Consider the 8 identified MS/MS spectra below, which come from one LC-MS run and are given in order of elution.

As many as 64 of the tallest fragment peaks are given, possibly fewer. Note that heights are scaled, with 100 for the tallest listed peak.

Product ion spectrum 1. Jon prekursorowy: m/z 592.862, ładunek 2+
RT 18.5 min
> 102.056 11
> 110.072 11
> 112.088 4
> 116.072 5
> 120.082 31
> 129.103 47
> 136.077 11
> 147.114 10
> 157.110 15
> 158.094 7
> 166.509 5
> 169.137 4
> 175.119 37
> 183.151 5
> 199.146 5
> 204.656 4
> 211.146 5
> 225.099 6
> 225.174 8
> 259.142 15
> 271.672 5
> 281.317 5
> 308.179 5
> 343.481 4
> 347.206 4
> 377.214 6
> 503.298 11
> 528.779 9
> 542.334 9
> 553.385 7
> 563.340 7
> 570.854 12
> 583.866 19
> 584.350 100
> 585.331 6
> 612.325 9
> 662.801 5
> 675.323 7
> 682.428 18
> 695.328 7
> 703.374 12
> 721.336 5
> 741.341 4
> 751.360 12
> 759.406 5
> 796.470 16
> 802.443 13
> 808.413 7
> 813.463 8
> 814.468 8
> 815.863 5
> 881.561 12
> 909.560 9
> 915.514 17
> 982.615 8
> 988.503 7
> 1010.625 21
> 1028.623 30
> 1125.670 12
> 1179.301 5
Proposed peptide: RLLVAENLTR
Probability correct: 99%
Formula: C51H93N17O15; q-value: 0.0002; Protein: ABC transporter ATP-binding protein (C3Y92_18655, A0A4P6HSN8); Observed mass: 1183.709 Da; Order not fixed by the main ion series: none
Ions assigned:
- 175.119: y1+
- 503.298: y4+
- 703.374: y6+
- 802.443: y7+
- 915.514: y8+
- 1028.623: y9+
- 553.385: b5+
- 682.428: b6+
- 796.470: b7+
- 909.560: b8+
- 157.110: y1-H2O+
- 158.094: y1-NH3+
- 259.142: y2-NH3+
- 881.561: a8+
- 584.350: parent-NH3++
- 102.056: E immonium
- 112.088: R-NH3 immonium

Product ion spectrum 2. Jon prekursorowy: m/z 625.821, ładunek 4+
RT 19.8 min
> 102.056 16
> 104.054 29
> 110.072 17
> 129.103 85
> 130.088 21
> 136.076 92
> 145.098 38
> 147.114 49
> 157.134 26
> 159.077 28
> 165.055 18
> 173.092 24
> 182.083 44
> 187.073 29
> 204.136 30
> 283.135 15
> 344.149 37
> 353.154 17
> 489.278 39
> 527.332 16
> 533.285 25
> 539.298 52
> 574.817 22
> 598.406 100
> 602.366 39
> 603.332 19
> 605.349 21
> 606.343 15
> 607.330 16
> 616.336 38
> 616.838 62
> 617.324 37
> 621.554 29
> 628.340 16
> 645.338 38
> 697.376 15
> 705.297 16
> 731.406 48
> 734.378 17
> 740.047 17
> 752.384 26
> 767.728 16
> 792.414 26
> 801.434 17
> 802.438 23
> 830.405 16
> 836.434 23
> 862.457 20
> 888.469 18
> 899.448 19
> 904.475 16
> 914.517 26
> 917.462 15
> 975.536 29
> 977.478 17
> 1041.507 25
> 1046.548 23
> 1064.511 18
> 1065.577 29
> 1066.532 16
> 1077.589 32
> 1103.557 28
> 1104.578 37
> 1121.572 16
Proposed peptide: ESHVHDVIITKEAPNYRVETY
Probability correct: 90%
Formula: C111H170N30O36; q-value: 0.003; Protein: Inosine-5'-monophosphate dehydrogenase (guaB, A0A4P6HQZ5); Observed mass: 2499.255 Da; Order not fixed by the main ion series: E1-D6, V7-I8, I9-A13, P14-N15, Y16-E19
Ions assigned:
- 182.083: y1+
- 283.135: y2+
- 830.405: y6+
- 1041.507: y8+
- 792.414: y13++
- 705.297: b6+
- 353.154: b6++
- 917.462: b8+
- 740.047: b19+++
- 344.149: b6-H2O++
- 899.448: b8-H2O+
- 102.056: a1+
- 621.554: parent-NH3++++
- 533.285: int(NYRV)
- 110.072: H immonium
- 136.076: Y immonium

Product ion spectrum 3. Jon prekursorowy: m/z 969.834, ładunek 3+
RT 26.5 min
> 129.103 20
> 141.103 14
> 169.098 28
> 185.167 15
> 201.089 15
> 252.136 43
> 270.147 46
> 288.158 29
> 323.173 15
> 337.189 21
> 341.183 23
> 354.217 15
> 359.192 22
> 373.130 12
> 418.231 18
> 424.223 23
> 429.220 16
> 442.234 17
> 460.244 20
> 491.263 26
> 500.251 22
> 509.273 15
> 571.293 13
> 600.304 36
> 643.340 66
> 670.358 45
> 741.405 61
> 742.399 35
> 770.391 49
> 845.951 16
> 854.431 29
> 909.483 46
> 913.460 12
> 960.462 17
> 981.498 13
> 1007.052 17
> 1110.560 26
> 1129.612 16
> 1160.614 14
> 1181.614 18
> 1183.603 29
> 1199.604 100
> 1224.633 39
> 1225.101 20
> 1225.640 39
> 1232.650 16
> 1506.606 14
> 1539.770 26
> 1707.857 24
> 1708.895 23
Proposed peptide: STVATPPSFAAVAPAPATAPAATSEPQKAEA
Probability correct: 90%
Formula: C128H203N33O44; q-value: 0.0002; Protein: DUF1049 domain-containing protein (C3Y92_10210, A0A4P6I1C9); Observed mass: 2906.480 Da; Order not fixed by the main ion series: S1-V3, P6-A13, P14-A15, P16-A19, P20-A22, T23-E25, P26-Q27, K28-A31
Ions assigned:
- 418.231: y4+
- 643.340: y6+
- 960.462: y9+
- 1199.604: y12+
- 600.304: y12++
- 1539.770: y16+
- 770.391: y16++
- 1707.857: y18+
- 854.431: y18++
- 1224.633: y26++
- 288.158: b3+
- 359.192: b4+
- 460.244: b5+
- 1708.895: b19+
- 201.089: y2-H2O+
- 270.147: b3-H2O+
- 341.183: b4-H2O+
- 442.234: b5-H2O+
- 141.103: int(AP-CO)
- 169.098: int(AP)
- 337.189: int(APAP)
- 354.217: int(PQK)
- 500.251: int(PPSFA)
- 509.273: int(PAPATA)
- 571.293: int(PPSFAA)

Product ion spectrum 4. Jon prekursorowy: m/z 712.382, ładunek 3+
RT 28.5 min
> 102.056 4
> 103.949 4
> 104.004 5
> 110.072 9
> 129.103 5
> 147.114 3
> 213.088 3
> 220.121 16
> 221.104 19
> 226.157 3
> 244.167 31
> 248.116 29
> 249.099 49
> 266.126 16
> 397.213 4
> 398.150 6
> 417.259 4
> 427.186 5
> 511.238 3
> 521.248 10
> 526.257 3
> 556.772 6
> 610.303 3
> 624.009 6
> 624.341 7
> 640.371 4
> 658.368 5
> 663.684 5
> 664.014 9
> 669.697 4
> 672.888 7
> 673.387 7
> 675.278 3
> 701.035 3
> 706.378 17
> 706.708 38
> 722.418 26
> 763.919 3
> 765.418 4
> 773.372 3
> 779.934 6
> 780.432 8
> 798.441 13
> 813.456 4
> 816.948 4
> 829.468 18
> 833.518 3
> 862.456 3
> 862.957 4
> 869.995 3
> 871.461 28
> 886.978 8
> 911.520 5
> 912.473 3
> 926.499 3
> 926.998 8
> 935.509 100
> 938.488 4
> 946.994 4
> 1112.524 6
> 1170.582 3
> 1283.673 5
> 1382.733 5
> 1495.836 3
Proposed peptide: QHPDVDVPLWDRFNLRK
Probability correct: 99%
Formula: C97H147N29O26; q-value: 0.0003; Protein: Ribonuclease G (C3Y92_07700, A0A4P6I5T2); Observed mass: 2134.124 Da; Order not fixed by the main ion series: P8-D11, R12-R16
Ions assigned:
- 147.114: y1+
- 833.518: y6+
- 417.259: y6++
- 672.888: y10++
- 722.418: y11++
- 779.934: y12++
- 829.468: y13++
- 886.978: y14++
- 935.509: y15++
- 624.009: y15+++
- 669.697: y16+++
- 266.126: b2+
- 129.103: y1-H2O+
- 926.499: y15-H2O++
- 926.998: y15-NH3++
- 248.116: b2-H2O+
- 249.099: b2-NH3+
- 675.278: b6-NH3+
- 773.372: b7-H2O+
- 1170.582: b10-NH3+
- 706.378: parent-H2O+++
- 706.708: parent-NH3+++
- 213.088: int(PD)
- 427.186: int(PDVD)
- 526.257: int(PDVDV)
- 110.072: H immonium
- 624.341: y15+++ M+1
- 673.387: y10++ M+1
- 780.432: y12++ M+1
Probably mixed in: GAAGDKSPVEEALIGTPIADPK [z=3] - y2+ 244.167, y6+ 640.371, y8+ 798.441, y9+ 911.520, b12+ 1112.524

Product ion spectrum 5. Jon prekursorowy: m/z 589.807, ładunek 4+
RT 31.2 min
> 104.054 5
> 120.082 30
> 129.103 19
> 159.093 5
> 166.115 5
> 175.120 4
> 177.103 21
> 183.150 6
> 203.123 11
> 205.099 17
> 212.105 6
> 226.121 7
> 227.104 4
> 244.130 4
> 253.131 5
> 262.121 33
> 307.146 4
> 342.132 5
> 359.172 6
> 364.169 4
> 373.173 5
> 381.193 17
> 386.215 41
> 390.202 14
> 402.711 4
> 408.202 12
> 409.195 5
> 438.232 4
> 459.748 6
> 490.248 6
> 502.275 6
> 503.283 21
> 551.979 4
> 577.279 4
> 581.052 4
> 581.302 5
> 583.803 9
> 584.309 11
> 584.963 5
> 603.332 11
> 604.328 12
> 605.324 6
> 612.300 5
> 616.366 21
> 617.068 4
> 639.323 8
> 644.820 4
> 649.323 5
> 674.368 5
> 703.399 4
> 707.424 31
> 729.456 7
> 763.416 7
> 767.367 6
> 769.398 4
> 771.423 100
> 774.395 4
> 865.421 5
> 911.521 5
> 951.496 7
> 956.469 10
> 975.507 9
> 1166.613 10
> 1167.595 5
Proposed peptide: GHAAAPVPNFVEPIWEEHLSR
Probability correct: 90%
Formula: C108H158N30O30; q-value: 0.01; Protein: Uncharacterized protein (C3Y92_20275, A0A4P6HTT8); Observed mass: 2355.199 Da; Order not fixed by the main ion series: G1-A5, P8-E12, P13-I14, W15-S20
Ions assigned:
- 175.120: y1+
- 956.469: y7+
- 1166.613: y9+
- 583.803: y9++
- 584.963: y14+++
- 408.202: b5+
- 253.131: b6++
- 604.328: b7+
- 639.323: y10-H2O++
- 244.130: b6-H2O++
- 120.082: F immonium
- 159.093: W immonium
- 584.309: y9++ M+1
Probably mixed in: GFGFPALAM(+15.99)PR [z=2] - b2+ 205.099, b3+ 262.121, y4+ 490.248, b6+ 577.279, y5+ 603.332, y6+ 674.368, y7+ 771.423

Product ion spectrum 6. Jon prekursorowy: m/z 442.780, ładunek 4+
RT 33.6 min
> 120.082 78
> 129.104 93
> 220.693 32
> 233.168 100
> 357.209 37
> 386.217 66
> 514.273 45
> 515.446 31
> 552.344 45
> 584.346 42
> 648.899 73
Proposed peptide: IFIVKLLLDAKQPNR
Probability correct: 90%
Formula: C83H142N22O20; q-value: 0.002; Protein: Adenylyl-sulfate reductase subunit alpha (aprA, A0A4P6HRV0); Observed mass: 1767.091 Da; Order not fixed by the main ion series: F2-K5, L6-D9, A10-K11, P13-R15
Ions assigned:
- 386.217: y3+
- 514.273: y4+
- 357.209: y6++
- 584.346: y10++
- 552.344: y14+++
- 233.168: a2+
- 120.082: F immonium

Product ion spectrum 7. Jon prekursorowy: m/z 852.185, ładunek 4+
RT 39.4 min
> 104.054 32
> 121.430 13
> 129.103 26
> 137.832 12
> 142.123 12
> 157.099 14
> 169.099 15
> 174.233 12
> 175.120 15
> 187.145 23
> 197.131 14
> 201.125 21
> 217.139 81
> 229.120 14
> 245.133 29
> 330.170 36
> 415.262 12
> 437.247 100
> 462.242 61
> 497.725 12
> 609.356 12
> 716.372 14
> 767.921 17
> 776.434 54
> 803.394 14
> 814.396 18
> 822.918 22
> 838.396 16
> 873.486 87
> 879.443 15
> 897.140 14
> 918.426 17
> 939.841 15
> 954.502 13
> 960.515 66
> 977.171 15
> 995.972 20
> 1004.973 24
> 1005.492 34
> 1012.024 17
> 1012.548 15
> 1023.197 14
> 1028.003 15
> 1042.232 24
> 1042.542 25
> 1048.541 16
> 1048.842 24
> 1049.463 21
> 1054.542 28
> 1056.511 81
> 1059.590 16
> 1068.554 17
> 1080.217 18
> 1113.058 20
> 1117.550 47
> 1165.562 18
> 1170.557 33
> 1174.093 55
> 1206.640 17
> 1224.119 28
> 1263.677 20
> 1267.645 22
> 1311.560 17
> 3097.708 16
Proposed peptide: MIESEPGHLAMDALLRDEPQLVSPPEVYLR
Probability correct: 90%
Formula: C150H241N39O47S2; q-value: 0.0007; Protein: Phosphohydrolase (C3Y92_04965, A0A4P6HJ66); Observed mass: 3404.711 Da; Order not fixed by the main ion series: M1-I2, E3-L9, A10-E18, P19-L21, P25-L29
Ions assigned:
- 175.120: y1+
- 776.434: y6+
- 873.486: y7+
- 437.247: y7++
- 960.515: y8+
- 1059.590: y9+
- 1206.640: y21++
- 1054.542: y28+++
- 245.133: b2+
- 1004.973: b18++
- 995.972: b18-H2O++
- 1165.562: b21-NH3++
- 217.139: a2+
- 201.125: int(EV-CO)
- 229.120: int(EV)
- 330.170: int(IES)
- 104.054: M immonium

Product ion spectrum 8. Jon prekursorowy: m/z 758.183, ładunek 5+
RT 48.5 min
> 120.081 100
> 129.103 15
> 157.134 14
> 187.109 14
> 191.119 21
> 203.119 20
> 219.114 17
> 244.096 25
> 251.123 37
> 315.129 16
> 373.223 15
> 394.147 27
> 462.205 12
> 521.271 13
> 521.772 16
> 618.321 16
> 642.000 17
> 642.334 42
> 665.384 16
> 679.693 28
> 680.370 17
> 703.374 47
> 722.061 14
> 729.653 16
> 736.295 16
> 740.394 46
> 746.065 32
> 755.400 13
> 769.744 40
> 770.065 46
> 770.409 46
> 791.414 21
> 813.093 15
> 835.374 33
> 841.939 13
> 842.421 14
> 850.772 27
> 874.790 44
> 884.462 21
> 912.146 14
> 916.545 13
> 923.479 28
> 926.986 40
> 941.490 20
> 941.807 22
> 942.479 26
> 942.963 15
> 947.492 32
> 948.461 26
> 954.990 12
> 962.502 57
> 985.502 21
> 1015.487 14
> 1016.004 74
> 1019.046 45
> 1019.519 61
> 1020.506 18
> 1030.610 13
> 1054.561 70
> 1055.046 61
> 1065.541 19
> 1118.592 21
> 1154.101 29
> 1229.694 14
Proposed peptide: FMDVGEGVLAFANEAQALAGIEAVRADWDRHSAAAK
Probability correct: 90%
Formula: C166H256N48O52S; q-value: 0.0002; Protein: Glycosyltransferase family 1 protein (C3Y92_14530, A0A4P6HMC7); Observed mass: 3785.879 Da; Order not fixed by the main ion series: F1-D3, V4-G7, F11-A12, N13-E14, G20-I21, E22-D27, W28-K36
Ions assigned:
- 521.271: y9++
- 841.939: y15++
- 926.986: y17++
- 618.321: y17+++
- 962.502: y18++
- 642.000: y18+++
- 1019.046: y19++
- 679.693: y19+++
- 1054.561: y20++
- 703.374: y20+++
- 1118.592: y21++
- 746.065: y21+++
- 1154.101: y22++
- 769.744: y22+++
- 850.772: y24+++
- 923.479: y26+++
- 394.147: b3+
- 736.295: b7+
- 835.374: b8+
- 948.461: b9+
- 129.103: y1-H2O+
- 251.123: a2+
- 191.119: int(AF-CO)
- 219.114: int(AF)
- 244.096: int(NE)
- 462.205: int(FANE)
- 120.081: F immonium
- 521.772: y9++ M+1

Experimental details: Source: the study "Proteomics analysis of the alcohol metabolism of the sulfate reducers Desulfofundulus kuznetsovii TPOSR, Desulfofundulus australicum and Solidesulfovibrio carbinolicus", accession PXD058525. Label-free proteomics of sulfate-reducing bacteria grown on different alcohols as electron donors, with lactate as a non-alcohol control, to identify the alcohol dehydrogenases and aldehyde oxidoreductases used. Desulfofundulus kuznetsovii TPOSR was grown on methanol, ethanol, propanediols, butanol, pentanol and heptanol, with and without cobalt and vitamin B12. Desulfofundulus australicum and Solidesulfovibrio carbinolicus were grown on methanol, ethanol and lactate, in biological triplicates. The sample: material: cells; genotype: wild type; treatment: electron donor: ethanol; dose: 20 mM; medium: sulfate basal medium with cobalt and vitamin B12; time: mid-exponential phase. The enzyme used for digestion was trypsin. Acquisition details: instrument Orbitrap Exploris 480, fragmentation HCD.